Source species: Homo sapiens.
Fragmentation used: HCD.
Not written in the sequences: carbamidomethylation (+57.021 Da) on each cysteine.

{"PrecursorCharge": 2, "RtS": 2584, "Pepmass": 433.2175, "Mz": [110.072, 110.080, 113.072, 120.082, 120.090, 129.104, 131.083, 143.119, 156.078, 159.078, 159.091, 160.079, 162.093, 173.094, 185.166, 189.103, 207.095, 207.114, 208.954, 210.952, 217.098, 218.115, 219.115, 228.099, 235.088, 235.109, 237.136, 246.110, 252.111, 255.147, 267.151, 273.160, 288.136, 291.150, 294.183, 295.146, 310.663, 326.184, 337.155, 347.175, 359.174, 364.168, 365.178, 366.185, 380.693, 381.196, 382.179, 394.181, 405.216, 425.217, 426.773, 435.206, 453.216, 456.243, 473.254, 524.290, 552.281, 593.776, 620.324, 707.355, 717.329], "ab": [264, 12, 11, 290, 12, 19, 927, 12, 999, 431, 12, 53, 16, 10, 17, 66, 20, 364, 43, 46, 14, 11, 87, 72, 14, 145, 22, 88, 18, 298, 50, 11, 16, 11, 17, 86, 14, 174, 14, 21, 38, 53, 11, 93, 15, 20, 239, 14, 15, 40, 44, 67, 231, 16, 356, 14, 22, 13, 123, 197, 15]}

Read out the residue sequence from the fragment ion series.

With m/z 433.2175 and charge 2+, the precursor has a neutral mass of 864.420 Da.

With water plus a proton (19.018) as the starting point, the y ladder from the C-terminus reads:
y1 156.078: +137.060 = H
y2 255.147: +99.069 = V
y3 326.184: +71.037 = A
y4 473.254: +147.070 = F
y5 620.324: +147.070 = F
y6 707.355: +87.031 = S
From the final y ion to the whole peptide (MH+): 158.07 = a gap that may be A + S, or G + T (this step gives no order)

From a start of one proton (1.007), the b ions read from the N-terminal end:
b2 159.078: +158.071 = a gap that may be A + S, or G + T (this step gives no order)
b3 246.110: +87.032 = S

The steps fix [158.071]SFFAVH, where a mass stands for residues that they leave open.

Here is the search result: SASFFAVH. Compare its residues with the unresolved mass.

158.071: SA, 158.069 by calculation
Calculated mass 864.413 Da; observed 864.420 Da.

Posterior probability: 0.99
Identified fragments: Imm-H = 110.072, Imm-F = 120.082, a2 = 131.083, y1 = 156.078, b2 = 159.078, b2 M+1 = 160.079, int. SF-CO = 207.114, int. SF-H2O = 217.098, a3 = 218.115, int. FA = 219.115, b3-H2O = 228.099, int. SF = 235.109, y2-H2O = 237.136, b3 = 246.110, y2 = 255.147, int. FF-CO = 267.151, int. FF = 295.146, y5++ = 310.663, y3 = 326.184, int. SFF-H2O = 364.168, int. FFA = 366.185, y7-H2O++ = 380.693, int. SFF = 382.179, int. ASFF = 453.216, y4 = 473.254, y5 = 620.324, y6 = 707.355